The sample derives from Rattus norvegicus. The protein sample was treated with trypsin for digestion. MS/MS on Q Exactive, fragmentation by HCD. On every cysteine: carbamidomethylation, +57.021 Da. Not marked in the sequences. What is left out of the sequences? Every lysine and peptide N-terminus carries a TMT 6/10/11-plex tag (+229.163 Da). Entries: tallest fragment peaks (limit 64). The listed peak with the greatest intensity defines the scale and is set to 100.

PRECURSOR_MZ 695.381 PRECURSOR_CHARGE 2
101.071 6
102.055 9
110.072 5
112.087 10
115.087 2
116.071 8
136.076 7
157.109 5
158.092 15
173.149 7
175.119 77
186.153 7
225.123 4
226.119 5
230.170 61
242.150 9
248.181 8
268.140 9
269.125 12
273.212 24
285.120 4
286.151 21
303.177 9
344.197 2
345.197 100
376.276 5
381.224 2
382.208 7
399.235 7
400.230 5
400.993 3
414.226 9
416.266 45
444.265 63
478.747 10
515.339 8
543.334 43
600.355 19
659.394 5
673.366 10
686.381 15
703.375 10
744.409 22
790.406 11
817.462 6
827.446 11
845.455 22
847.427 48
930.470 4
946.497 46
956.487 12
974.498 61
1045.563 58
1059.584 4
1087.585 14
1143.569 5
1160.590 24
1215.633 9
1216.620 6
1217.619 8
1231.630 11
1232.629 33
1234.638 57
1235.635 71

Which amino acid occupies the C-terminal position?
Arginine, symbol R.

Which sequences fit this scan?
DVVGSGTELQR
How sure: near certain

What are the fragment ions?
imm Q 101.071
imm E 102.055
imm R-NH3 112.087
y1-H2O+ 157.109
y1-NH3+ 158.092
y1+ 175.119
tag ion 230.170
int(LQ) 242.150
y2-NH3+ 286.151
y2+ 303.177
b1+ 345.197
y3-NH3+ 399.235
y3+ 416.266
b2+ 444.265
a3+ 515.339
b3+ 543.334
b4+ 600.355
prec-H2O++ 686.381
y6+ 703.375
b6+ 744.409
y7+ 790.406
a7+ 817.462
b7-H2O+ 827.446
b7+ 845.455
y8+ 847.427
y9+ 946.497
b8-H2O+ 956.487
b8+ 974.498
y10+ 1045.563
a9+ 1059.584
b9+ 1087.585
b10+ 1215.633

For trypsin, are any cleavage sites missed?
None present.

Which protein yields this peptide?
BCAS3 microtubule associated cell migration factor (Bcas3, A0A8I6A420), residues 873 to 883.

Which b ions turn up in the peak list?
b1, b2, b3, b4, b6, b7, b8, b9 and b10.